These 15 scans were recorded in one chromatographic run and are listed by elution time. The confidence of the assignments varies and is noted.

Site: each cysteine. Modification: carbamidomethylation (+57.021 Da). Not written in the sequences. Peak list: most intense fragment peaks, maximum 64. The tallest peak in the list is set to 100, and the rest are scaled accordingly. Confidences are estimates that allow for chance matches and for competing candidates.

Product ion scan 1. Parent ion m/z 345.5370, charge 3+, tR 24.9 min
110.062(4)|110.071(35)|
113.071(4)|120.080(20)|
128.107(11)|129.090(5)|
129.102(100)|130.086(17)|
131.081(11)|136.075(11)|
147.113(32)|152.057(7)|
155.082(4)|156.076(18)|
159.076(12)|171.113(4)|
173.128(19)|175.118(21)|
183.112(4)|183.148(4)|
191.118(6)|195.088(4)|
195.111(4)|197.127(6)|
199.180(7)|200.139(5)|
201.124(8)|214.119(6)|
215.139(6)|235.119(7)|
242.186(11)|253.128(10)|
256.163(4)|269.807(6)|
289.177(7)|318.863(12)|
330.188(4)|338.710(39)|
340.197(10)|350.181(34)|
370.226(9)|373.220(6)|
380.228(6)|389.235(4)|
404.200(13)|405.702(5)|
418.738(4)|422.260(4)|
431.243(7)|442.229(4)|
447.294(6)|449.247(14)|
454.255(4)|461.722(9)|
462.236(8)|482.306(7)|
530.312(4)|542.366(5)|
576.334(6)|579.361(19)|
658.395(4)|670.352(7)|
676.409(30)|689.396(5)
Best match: SALLPPPSPR - 55%
Peak labels: [(175.12, "y1"), (159.08, "b2"), (482.31, "b5"), (579.36, "b6"), (676.41, "b7"), (373.22, "y7-H2O++"), (658.40, "b7-H2O"), (131.08, "a2")]

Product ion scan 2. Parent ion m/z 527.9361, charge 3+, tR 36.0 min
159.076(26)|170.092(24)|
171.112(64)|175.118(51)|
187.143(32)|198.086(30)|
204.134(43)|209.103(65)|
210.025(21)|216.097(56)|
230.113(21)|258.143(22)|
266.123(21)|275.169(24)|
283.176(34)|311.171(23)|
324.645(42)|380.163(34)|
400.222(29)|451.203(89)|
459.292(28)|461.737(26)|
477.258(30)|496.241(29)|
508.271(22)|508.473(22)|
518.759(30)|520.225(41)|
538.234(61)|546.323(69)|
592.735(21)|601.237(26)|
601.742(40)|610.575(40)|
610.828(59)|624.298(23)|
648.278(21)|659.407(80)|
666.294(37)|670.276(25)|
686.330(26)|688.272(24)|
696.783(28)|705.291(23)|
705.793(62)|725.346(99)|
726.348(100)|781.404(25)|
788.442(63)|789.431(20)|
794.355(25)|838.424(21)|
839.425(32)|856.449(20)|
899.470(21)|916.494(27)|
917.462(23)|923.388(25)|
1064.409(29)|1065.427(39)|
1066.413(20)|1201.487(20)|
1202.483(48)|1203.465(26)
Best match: HQGGASQQELSALQK - 99%
Mass error: -2.7 ppm
Explained intensity: 31%
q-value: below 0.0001
Peak labels: [(275.17, "y2"), (459.29, "y4"), (546.32, "y5"), (659.41, "y6"), (788.44, "y7"), (916.49, "y8"), (266.12, "b2"), (380.16, "b4"), (451.20, "b5"), (538.23, "b6"), (666.29, "b7"), (794.36, "b8"), (923.39, "b9"), (258.14, "y2-NH3"), (899.47, "y8-NH3"), (520.23, "b6-H2O"), (648.28, "b7-H2O"), (324.65, "b7-H2O++")]
Apparently also in the isolation window: GGTLTQYEGK (2+), giving y2 204.13, b3 216.10, y4 496.24, y5 624.30, y6 725.35, y7 838.42

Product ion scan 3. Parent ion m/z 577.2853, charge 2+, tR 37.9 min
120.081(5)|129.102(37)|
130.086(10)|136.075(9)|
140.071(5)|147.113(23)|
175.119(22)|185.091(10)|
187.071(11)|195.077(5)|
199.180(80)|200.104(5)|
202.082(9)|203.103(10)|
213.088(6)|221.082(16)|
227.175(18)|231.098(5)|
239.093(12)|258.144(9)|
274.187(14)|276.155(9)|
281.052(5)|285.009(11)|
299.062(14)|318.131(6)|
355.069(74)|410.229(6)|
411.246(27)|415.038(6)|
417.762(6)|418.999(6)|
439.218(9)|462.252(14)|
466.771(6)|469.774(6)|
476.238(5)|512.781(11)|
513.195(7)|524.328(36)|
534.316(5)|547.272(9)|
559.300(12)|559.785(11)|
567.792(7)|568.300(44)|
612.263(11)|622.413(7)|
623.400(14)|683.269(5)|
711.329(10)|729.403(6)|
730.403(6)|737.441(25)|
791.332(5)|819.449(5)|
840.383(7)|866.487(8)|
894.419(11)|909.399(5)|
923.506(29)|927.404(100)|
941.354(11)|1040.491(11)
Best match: LISENSAYEK - 90%
Mass error: -8.9 ppm
Explained intensity: 35%
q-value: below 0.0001
Peak labels: [(147.11, "y1"), (276.16, "y2"), (439.22, "y3"), (711.33, "y6"), (927.40, "y8"), (1040.49, "y9"), (227.18, "b2"), (129.10, "y1-H2O"), (130.09, "y1-NH3"), (258.14, "y2-H2O"), (909.40, "y8-H2O"), (199.18, "a2"), (136.08, "immonium Y")]

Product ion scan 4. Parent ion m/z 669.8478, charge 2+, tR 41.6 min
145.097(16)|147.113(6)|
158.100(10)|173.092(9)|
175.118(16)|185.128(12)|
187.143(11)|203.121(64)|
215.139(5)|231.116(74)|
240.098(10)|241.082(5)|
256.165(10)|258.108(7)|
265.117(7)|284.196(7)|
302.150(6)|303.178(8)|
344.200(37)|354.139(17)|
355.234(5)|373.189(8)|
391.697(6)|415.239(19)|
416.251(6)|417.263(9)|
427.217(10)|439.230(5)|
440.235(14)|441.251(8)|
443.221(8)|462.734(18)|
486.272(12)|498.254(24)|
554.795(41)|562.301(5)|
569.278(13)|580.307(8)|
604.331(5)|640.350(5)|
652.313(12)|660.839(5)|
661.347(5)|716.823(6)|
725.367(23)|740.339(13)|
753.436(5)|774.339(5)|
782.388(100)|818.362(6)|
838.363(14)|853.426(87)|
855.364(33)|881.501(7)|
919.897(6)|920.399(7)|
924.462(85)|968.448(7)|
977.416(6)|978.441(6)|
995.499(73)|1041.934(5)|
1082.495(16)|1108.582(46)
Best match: MVLAAAGGVEHQR - 99%
Mass error: -4.7 ppm
Explained intensity: 72%
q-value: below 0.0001
Peak labels: [(175.12, "y1"), (303.18, "y2"), (440.24, "y3"), (569.28, "y4"), (725.37, "y6"), (782.39, "y7"), (391.70, "y7++"), (853.43, "y8"), (427.22, "y8++"), (924.46, "y9"), (462.73, "y9++"), (995.50, "y10"), (498.25, "y10++"), (1108.58, "y11"), (554.80, "y11++"), (604.33, "y12++"), (231.12, "b2"), (344.20, "b3"), (415.24, "b4"), (486.27, "b5"), (203.12, "a2"), (660.84, "precursor-H2O++"), (185.13, "LA internal"), (256.17, "LAA internal"), (284.20, "VLA internal"), (355.23, "VLAA internal"), (661.35, "precursor-H2O++ isotope")]

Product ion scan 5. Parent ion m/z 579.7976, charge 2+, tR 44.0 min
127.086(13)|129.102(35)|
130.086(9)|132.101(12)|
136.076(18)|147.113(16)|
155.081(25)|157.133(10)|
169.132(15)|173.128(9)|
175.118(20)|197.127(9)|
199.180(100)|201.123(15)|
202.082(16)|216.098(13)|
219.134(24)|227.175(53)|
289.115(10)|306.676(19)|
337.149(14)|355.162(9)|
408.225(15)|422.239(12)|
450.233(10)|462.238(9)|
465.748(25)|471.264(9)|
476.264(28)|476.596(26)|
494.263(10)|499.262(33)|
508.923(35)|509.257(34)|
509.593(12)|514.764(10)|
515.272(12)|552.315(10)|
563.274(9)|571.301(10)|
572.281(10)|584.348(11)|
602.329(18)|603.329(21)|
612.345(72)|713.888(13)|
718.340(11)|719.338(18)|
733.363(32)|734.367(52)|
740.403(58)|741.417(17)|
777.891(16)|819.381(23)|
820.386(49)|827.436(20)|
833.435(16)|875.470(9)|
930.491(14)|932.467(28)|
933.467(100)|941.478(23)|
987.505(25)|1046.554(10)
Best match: ATGPVMEQAVR - 90%
Mass error: -4.9 ppm
Explained intensity: 8%
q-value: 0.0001
Peak labels: [(175.12, "y1"), (602.33, "y5"), (733.36, "y6"), (155.08, "b2-H2O"), (408.23, "b5-H2O")]

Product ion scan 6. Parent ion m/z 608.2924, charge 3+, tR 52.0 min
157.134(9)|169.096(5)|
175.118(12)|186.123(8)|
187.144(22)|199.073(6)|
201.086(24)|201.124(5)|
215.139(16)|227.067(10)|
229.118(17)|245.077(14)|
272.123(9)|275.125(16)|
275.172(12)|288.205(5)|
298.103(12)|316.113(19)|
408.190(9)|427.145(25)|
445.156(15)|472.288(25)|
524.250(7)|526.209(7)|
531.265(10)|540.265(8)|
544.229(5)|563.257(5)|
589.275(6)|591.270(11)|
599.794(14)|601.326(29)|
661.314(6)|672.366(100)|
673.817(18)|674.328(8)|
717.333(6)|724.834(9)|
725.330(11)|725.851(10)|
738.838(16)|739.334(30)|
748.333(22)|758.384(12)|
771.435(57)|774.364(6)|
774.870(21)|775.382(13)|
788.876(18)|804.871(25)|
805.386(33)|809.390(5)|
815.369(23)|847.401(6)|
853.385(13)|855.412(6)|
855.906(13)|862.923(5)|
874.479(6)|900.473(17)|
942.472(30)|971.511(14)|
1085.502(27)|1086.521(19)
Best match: LTLSEGHPETPVDGDAGK - 90%
Mass error: -10.5 ppm
Explained intensity: 24%
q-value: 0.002
Peak labels: [(275.17, "y3"), (661.31, "y7"), (1085.50, "y11"), (748.33, "y15++"), (804.87, "y16++"), (855.41, "y17++"), (215.14, "b2"), (601.33, "b6"), (774.87, "b15++"), (186.12, "y2-H2O"), (544.23, "y6-H2O"), (739.33, "y15-H2O++"), (524.25, "b10-H2O++"), (187.14, "a2"), (272.12, "VDG internal")]
Apparently also in the isolation window: EDAEVAESPLR (2+), giving y1 175.12, b2 245.08, y2 288.21, b3 316.11, b4 445.16, y4 472.29, y6 672.37, y7 771.44, y9 971.51

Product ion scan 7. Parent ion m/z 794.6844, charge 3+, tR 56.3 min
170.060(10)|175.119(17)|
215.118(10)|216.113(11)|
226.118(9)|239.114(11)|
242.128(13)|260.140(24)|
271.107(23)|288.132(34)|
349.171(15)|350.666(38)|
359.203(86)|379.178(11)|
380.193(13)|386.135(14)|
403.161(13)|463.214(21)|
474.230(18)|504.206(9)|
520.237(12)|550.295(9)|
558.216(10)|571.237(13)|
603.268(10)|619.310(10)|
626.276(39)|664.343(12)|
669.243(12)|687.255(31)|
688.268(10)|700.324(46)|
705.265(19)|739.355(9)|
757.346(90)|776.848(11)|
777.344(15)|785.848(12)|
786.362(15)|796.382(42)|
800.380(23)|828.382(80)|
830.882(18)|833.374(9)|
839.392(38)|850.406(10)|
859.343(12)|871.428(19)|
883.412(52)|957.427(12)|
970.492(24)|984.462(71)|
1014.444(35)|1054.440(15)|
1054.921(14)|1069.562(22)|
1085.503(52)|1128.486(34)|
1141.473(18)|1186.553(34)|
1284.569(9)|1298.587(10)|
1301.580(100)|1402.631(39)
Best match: SGTGTGDEPGPQGLNGEAGPEDPSR - 99%
Mass error: -2.3 ppm
Explained intensity: 42%
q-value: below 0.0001
Peak labels: [(175.12, "y1"), (359.20, "y3"), (474.23, "y4"), (603.27, "y5"), (700.32, "y6"), (350.67, "y6++"), (757.35, "y7"), (379.18, "y7++"), (828.38, "y8"), (957.43, "y9"), (1014.44, "y10"), (1128.49, "y11"), (1298.59, "y13"), (839.39, "y17++"), (705.27, "b8"), (859.34, "b10"), (1141.47, "b13"), (830.88, "y17-NH3++"), (558.22, "b7-H2O"), (687.26, "b8-H2O"), (226.12, "PQ internal"), (380.19, "PGPQ internal"), (550.30, "PGPQGL internal")]
Apparently also in the isolation window: WTDTTTSGIYNSDK (2+), giving b2 288.13, y3 349.17, b3 403.16, y4 463.21, b4 504.21, y5 626.28, y6 739.36, y7 796.38, y8 883.41, y9 984.46, y10 1085.50, y11 1186.55, y12 1301.58, y13 1402.63

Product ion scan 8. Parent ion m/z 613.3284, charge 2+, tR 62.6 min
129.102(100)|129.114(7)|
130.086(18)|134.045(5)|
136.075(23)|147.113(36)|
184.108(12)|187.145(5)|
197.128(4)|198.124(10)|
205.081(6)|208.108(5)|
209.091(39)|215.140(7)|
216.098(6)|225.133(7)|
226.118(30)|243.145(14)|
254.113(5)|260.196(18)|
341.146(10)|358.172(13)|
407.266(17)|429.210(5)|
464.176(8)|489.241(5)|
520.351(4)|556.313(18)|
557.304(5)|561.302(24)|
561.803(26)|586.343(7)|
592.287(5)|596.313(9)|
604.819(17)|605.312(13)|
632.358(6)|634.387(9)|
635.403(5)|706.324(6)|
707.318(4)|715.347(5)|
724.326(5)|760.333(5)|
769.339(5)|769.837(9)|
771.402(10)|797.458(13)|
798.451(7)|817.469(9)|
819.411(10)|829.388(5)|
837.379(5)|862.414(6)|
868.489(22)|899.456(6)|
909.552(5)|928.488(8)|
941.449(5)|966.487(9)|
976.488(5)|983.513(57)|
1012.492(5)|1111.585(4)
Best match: NKDAYNIFLK - 99%
Mass error: -6.5 ppm
Explained intensity: 58%
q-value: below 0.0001
Peak labels: [(147.11, "y1"), (260.20, "y2"), (407.27, "y3"), (520.35, "y4"), (634.39, "y5"), (797.46, "y6"), (868.49, "y7"), (983.51, "y8"), (556.31, "y9++"), (243.15, "b2"), (358.17, "b3"), (429.21, "b4"), (706.32, "b6"), (819.41, "b7"), (966.49, "b8"), (129.10, "y1-H2O"), (130.09, "y1-NH3"), (225.13, "b2-H2O"), (226.12, "b2-NH3"), (341.15, "b3-NH3"), (604.82, "precursor-NH3++"), (464.18, "DAYN internal"), (136.08, "immonium Y")]

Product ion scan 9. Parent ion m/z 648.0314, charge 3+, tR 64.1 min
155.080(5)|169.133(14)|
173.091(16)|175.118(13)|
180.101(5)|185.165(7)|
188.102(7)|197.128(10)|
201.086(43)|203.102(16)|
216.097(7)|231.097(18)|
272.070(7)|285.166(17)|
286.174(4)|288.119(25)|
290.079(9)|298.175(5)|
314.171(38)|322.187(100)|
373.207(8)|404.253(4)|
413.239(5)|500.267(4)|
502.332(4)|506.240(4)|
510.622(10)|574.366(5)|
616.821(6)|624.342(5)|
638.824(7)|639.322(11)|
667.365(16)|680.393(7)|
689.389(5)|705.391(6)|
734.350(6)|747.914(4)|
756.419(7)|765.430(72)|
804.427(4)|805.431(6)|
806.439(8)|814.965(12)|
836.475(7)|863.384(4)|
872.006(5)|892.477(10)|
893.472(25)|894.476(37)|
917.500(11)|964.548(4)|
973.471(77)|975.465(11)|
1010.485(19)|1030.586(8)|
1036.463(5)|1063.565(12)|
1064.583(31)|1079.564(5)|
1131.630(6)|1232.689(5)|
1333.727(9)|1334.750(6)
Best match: AEIVPVTTTILDDKGNKK - 99%
Mass error: -3.0 ppm
Explained intensity: 32%
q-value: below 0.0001
Peak labels: [(574.37, "y5"), (689.39, "y6"), (804.43, "y7"), (917.50, "y8"), (1030.59, "y9"), (1131.63, "y10"), (1232.69, "y11"), (1333.73, "y12"), (667.37, "y12++"), (765.43, "y14++"), (814.97, "y15++"), (201.09, "b2"), (314.17, "b3"), (413.24, "b4"), (756.42, "y14-H2O++"), (806.44, "y15-NH3++"), (173.09, "a2"), (286.17, "a3"), (298.18, "PVT internal"), (500.27, "PVTTT internal")]

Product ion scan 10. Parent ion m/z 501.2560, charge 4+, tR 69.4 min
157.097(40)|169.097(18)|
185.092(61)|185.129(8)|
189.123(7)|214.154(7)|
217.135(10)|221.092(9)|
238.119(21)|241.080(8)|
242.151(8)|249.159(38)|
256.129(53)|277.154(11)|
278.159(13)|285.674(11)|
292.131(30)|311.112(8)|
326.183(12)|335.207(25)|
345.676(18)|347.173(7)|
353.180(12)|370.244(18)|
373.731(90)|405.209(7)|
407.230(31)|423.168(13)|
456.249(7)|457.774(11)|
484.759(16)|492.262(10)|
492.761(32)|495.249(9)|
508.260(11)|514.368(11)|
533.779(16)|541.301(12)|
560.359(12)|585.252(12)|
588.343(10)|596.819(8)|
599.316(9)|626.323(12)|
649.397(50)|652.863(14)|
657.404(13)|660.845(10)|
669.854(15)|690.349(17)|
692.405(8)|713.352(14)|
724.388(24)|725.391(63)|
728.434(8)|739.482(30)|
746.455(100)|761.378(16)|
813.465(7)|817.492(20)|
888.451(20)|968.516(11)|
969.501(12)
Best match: YGAMIQEQLAALKGDHEK - 90%
Mass error: -2.0 ppm
Explained intensity: 13%
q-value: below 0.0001
Peak labels: [(585.25, "y5"), (713.35, "y6"), (968.52, "y9"), (484.76, "y9++"), (541.30, "y10++"), (669.85, "y12++"), (221.09, "b2"), (292.13, "b3"), (423.17, "b4"), (405.21, "y7-NH3++"), (596.82, "y11-NH3++"), (660.85, "y12-H2O++")]

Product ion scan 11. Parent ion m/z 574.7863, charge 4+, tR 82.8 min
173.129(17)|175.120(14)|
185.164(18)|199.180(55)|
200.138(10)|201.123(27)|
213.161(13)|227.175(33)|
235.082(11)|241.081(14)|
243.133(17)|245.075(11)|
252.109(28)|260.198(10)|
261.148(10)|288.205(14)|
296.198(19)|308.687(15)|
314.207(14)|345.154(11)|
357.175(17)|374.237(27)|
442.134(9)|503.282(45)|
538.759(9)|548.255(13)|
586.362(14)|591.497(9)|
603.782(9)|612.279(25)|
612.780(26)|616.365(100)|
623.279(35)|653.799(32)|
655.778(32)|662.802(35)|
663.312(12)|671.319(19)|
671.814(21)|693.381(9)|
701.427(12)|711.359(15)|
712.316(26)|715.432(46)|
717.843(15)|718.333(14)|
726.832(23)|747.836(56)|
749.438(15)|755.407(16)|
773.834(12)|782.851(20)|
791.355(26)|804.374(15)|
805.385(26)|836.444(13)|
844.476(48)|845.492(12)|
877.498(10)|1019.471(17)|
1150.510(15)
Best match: NHEELKVDEETQEVLENLK - 99%
Mass error: -3.0 ppm
Explained intensity: 46%
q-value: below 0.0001
Peak labels: [(260.20, "y2"), (374.24, "y3"), (503.28, "y4"), (616.37, "y5"), (308.69, "y5++"), (715.43, "y6"), (844.48, "y7"), (252.11, "b2"), (623.28, "b5"), (612.28, "b10++"), (662.80, "b11++"), (726.83, "b12++"), (791.36, "b13++"), (235.08, "b2-NH3"), (653.80, "b11-H2O++"), (185.16, "VL-CO internal"), (213.16, "VL internal"), (243.13, "EL internal"), (245.08, "DE internal"), (357.18, "QEV internal"), (612.78, "b10++ isotope")]

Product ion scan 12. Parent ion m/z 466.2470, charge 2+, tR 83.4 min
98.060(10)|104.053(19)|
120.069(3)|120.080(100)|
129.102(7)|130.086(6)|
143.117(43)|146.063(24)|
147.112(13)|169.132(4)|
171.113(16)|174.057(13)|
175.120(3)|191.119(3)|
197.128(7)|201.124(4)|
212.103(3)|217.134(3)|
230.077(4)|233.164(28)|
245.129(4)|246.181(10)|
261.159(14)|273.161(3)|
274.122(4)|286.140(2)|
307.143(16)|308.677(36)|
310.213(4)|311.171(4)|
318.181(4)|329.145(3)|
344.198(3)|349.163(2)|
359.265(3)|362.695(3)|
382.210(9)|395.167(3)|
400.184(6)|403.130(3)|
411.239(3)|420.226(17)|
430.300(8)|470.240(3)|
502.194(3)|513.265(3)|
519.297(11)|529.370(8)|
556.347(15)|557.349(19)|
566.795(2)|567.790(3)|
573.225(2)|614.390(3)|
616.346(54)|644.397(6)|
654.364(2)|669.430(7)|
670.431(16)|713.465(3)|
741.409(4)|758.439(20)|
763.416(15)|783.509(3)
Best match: [Acetyl]-MNDVAIVK - 99%
Mass error: -5.4 ppm
Explained intensity: 24%
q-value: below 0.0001
Peak labels: [(147.11, "y1"), (246.18, "y2"), (359.27, "y3"), (430.30, "y4"), (529.37, "y5"), (644.40, "y6"), (758.44, "y7"), (174.06, "b1"), (403.13, "b3"), (502.19, "b4"), (573.23, "b5"), (129.10, "y1-H2O"), (130.09, "y1-NH3"), (741.41, "y7-NH3"), (146.06, "a1"), (286.14, "DVA internal"), (329.15, "NDV internal"), (400.18, "NDVA internal"), (104.05, "immonium M")]

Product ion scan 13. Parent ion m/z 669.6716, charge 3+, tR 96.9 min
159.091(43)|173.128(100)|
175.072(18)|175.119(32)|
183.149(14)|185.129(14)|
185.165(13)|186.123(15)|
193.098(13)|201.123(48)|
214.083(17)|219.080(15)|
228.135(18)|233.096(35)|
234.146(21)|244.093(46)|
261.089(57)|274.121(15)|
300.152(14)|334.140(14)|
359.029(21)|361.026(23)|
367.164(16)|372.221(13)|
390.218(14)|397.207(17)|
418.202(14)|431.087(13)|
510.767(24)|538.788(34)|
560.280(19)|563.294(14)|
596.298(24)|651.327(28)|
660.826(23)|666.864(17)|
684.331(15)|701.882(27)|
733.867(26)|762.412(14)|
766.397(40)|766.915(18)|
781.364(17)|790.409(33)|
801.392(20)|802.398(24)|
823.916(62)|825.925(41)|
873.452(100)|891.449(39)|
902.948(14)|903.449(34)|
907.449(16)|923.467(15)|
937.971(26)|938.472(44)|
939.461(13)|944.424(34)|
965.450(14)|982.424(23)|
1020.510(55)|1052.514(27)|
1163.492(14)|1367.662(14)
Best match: GADLALVDSLGHNALYYSK - 90%
Mass error: -8.9 ppm
Explained intensity: 20%
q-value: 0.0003
Peak labels: [(234.15, "y2"), (397.21, "y3"), (1052.51, "y9"), (1367.66, "y12"), (684.33, "y12++"), (733.87, "y13++"), (790.41, "y14++"), (825.93, "y15++"), (244.09, "b3"), (873.45, "y16-H2O++")]

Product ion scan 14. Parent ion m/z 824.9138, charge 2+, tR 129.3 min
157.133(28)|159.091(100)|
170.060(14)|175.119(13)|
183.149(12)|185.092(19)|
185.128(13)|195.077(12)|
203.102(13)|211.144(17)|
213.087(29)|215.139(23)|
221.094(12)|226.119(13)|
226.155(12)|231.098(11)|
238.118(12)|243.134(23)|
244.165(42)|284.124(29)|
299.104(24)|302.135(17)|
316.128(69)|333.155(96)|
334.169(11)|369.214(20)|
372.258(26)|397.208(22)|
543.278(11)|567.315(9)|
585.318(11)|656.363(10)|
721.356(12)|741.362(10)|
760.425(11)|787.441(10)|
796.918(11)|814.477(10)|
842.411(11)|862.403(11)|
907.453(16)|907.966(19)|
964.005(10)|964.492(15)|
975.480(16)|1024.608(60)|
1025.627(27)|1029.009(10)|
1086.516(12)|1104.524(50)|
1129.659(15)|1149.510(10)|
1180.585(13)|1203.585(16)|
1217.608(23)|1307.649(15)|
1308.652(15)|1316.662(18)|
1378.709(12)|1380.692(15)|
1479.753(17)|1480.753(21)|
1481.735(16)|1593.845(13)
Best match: IPTSSVAGFDELVWQ - 99%
Mass error: -0.8 ppm
Explained intensity: 35%
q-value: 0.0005
Peak labels: [(333.16, "y2"), (211.14, "b2"), (585.32, "b6"), (656.36, "b7"), (975.48, "b10"), (1104.52, "b11"), (1217.61, "b12"), (1316.66, "b13"), (316.13, "y2-NH3"), (567.32, "b6-H2O"), (1086.52, "b11-H2O"), (183.15, "a2"), (543.28, "PTSSVA internal"), (159.09, "immonium W")]

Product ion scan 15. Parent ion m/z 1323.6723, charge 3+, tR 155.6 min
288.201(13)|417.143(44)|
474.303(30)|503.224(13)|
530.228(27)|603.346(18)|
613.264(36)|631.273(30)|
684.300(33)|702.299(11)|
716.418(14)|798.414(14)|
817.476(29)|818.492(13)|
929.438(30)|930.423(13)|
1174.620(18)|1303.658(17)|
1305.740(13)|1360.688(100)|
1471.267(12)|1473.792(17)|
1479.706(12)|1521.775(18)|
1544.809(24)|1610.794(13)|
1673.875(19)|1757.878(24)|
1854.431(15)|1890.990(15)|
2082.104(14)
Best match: [Acetyl]-MQDLTAQVTSELLHFPEVTIEALGEDEITLESVLR - 90%
Mass error: -0.6 ppm
Explained intensity: 71%
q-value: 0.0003
Peak labels: [(288.20, "y2"), (474.30, "y4"), (603.35, "y5"), (716.42, "y6"), (817.48, "y7"), (1174.62, "y10"), (1303.66, "y11"), (1360.69, "y12"), (1473.79, "y13"), (1544.81, "y14"), (1673.88, "y15"), (417.14, "b3"), (530.23, "b4"), (631.27, "b5"), (929.44, "b8"), (613.26, "b5-H2O"), (684.30, "b6-H2O")]

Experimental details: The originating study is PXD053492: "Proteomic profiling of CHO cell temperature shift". The material is from Cricetulus griseus. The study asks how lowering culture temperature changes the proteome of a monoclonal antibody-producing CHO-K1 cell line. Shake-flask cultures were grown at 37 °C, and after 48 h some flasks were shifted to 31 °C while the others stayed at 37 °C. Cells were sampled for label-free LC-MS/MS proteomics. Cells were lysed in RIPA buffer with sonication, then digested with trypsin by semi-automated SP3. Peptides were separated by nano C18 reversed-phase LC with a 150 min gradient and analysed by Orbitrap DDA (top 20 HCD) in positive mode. Conditions of this sample: strain: CHO-K1 (monoclonal antibody producing); material: cells; medium: SFM-II; treatment: 37 °C (no shift). Digestion of the proteins employed trypsin. MS/MS on Orbitrap Eclipse, fragmentation by HCD.